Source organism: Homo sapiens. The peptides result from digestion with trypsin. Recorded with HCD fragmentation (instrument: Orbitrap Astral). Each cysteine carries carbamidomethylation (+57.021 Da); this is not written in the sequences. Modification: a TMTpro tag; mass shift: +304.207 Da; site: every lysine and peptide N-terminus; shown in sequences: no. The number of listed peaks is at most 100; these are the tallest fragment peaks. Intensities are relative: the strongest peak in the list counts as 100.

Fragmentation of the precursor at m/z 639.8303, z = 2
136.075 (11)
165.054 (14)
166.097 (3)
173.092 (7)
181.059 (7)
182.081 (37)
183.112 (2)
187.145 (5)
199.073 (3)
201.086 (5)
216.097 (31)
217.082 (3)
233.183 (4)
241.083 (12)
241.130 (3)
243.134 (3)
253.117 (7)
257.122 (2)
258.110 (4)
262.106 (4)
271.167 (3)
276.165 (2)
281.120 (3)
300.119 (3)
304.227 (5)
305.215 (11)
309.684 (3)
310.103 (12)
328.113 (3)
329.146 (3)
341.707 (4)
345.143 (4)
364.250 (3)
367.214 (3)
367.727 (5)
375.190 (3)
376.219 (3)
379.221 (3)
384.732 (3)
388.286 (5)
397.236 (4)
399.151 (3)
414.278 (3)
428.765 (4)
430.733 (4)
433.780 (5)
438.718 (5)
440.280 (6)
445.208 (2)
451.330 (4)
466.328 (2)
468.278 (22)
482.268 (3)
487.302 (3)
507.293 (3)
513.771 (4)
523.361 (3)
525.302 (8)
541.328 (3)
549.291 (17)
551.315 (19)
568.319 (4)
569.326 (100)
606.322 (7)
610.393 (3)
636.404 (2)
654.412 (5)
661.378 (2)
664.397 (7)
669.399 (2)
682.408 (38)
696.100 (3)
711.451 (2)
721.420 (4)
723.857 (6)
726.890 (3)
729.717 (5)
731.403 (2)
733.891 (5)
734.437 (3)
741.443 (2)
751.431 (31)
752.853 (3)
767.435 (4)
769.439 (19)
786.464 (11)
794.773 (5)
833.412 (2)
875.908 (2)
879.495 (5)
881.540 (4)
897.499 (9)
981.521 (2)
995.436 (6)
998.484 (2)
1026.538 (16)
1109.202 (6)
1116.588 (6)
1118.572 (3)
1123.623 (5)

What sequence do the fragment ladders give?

The precursor sits at m/z 639.8303 with charge 2+, so the neutral mass is 1277.646 Da.

Stepping through the b ions from the N-terminus, beginning from a proton (1.007):
b1 468.278: +467.271 = Y with the terminal +304.21
b2 569.326: +101.048 = T
b3 682.408: +113.082 = L/I
b4 769.439: +87.031 = S
b5 897.499: +128.060 = Q
b6 1026.538: +129.039 = E
Gap from the last b ion to MH+ - H2O: 234.10 = a gap consistent with A + Y, or F + S, or H + P

Sequence with mass gaps: YTLSQE<234.10>. L = Leu or Ile.

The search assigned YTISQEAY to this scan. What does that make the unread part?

AY accounts for the 234.10 gap (calc. 234.100).
The peptide's calculated mass is 1277.646 Da.

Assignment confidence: very strong, 99%
Fragment assignments:
569.326	b2
682.408	b3
182.081	y1
751.431	b4-H2O
216.097	int. SQ
468.278	b1
769.439	b4
551.315	b2-H2O
1026.538	b6
136.075	imm. Y
305.215	cleaved tag
897.499	b5
664.397	b3-H2O
173.092	int. EA-CO
253.117	y2
440.280	a1
654.412	a3
879.495	b5-H2O
201.086	int. EA
258.110	int. QE
345.143	int. SQE
541.328	a2
329.146	int. QEA
741.443	a4